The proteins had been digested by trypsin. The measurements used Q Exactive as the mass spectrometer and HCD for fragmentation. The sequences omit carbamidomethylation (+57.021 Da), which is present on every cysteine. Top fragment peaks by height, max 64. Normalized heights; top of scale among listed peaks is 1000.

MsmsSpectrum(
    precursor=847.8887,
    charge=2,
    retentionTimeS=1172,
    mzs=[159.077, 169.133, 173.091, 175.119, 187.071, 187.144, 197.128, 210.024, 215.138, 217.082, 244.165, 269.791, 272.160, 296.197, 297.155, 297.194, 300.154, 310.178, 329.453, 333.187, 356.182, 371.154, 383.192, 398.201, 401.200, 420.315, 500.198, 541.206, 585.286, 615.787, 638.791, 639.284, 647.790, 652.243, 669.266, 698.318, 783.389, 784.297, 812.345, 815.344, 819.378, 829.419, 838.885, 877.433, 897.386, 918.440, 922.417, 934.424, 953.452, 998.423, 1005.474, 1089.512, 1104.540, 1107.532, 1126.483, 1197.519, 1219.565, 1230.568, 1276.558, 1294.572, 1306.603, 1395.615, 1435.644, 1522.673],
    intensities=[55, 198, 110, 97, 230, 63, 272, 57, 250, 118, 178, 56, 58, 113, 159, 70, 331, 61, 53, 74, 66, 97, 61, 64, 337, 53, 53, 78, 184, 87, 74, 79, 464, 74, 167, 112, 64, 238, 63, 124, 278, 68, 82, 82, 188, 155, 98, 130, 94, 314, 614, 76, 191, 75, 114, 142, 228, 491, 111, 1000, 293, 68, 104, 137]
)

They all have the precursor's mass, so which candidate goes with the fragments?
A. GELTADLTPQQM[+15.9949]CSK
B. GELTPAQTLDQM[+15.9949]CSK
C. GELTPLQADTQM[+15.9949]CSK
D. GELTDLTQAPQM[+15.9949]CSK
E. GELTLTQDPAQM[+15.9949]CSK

The answer is GELTPAQTLDQM[+15.9949]CSK, option B. Series b and y, matched ions: 10 for A, 15 for B, 11 for C, 10 for D and 10 for E.

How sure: near certain
Annotated peaks: 1294.572 (y11) | 1230.568 (y11-CH4SO) | 647.790 (y11++) | 401.200 (b4) | 300.154 (b3) | 998.423 (y8) | 819.378 (y14++) | 197.128 (int LT-H2O) | 215.138 (int LT) | 784.297 (y6) | 187.071 (b2) | 897.386 (y7) | 669.266 (y5) | 297.155 (int PAQ) | 1197.519 (y10) | 934.424 (y8-CH4SO) | 1126.483 (y9) | 698.318 (y12++) | 1276.558 (y11-H2O) | 615.787 (y11-CH4SO++) | 838.885 (prec-H2O++) | 541.206 (y4) | 652.243 (y5-NH3) | 638.791 (y11-H2O++) | 1395.615 (y12) | 398.201 (int TPAQ) | 187.144 (int LT-CO) | 383.192 (b4-H2O) | 272.160 (a3) | 159.077 (a2)